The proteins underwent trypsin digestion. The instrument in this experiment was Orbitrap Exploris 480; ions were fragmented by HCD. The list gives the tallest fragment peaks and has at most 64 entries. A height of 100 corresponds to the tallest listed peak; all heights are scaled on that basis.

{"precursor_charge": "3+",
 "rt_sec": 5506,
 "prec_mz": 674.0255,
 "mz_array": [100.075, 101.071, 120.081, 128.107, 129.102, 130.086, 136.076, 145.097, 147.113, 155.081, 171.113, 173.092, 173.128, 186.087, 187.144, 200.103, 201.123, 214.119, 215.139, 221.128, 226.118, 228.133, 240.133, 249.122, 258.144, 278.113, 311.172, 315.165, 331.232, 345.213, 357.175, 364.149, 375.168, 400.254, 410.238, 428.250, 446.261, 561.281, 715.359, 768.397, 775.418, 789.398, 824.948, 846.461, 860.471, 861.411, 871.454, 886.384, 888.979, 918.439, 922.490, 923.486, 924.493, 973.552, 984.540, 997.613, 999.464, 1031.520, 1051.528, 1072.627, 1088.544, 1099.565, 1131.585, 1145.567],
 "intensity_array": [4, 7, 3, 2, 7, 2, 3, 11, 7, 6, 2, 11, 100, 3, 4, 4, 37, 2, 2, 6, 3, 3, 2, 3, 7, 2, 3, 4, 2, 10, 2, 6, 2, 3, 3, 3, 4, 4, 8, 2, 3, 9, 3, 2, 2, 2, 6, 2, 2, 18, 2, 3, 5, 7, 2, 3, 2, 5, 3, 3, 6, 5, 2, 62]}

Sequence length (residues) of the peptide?
18 residues in total.

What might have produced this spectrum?
ATAQLDQLKEFSETLPTK
Confidence: strong, 90%
Could also be: ATAQLDQLKEFSELTPTK [very weak, 10%]
The peaks leave doubt about the order of one residue pair.

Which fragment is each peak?
147.113: y1, 345.213: y3, 775.418: y7, 922.490: y8, 1051.528: y9, 768.397: y13++, 824.948: y14++, 888.979: y15++, 924.493: y16++, 173.092: b2, 129.102: y1-H2O, 130.086: y1-NH3, 155.081: b2-H2O, 226.118: b3-H2O, 145.097: a2, 101.071: Q immonium, 120.081: F immonium
Probable second peptide in the scan: TVGGLEDLDDAIK (2+, m/z 673.35): 201.123: b2, 258.144: b3, 315.165: b4, 331.232: y3, 428.250: b5, 446.261: y4, 789.398: y7, 918.439: y8, 1031.520: y9, 1088.544: y10, 1145.567: y11